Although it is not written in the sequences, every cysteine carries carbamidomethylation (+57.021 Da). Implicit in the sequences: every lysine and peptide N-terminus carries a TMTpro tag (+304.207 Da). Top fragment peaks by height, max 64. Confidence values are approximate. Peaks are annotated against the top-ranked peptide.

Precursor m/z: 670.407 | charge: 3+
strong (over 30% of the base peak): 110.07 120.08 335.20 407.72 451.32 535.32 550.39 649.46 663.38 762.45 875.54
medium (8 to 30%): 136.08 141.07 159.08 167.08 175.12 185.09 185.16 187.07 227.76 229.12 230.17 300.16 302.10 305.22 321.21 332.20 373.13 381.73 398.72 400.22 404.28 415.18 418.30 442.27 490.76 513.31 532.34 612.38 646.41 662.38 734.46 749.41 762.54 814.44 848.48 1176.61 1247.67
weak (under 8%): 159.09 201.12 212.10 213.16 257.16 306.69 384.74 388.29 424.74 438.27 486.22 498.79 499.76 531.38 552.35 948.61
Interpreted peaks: 159.08 [internal-N(deam)A-CO] | 185.16 [internal-VL-CO] | 187.07 [internal-N(deam)A] | 201.12 [internal-LN(deam)-CO] | 213.16 [internal-VL] | 229.12 [internal-LN(deam)] | 300.16 [internal-LN(deam)A] | 302.10 [internal-N(deam)AD] | 305.22 [intact tag] | 373.13 [internal-N(deam)ADA] | 404.28 [b1] | 415.18 [internal-LN(deam)AD] | 451.32 [y1] | 535.32 [b2] | 550.39 [y2] | 649.46 [y3] | 663.38 [b3] | 734.46 [a4] | 762.45 [b4] | 762.54 [y4] | 875.54 [b5] | 948.61 [y6] | 1247.67 [b9]
Top candidate: VMQVLN(deam)ADAIVVK
Certainty: 60%
Not ruled out: VMQVLNADAIVVK as its M+1 isotope (prob. 25%)
Either deamidation, or the instrument picked a heavier isotope.

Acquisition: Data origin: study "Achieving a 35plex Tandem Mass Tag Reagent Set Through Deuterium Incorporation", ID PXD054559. The sample was prepared from Homo sapiens. Sample conditions: material: cells. Enzyme used for proteolysis: trypsin. How were the ions fragmented? By HCD.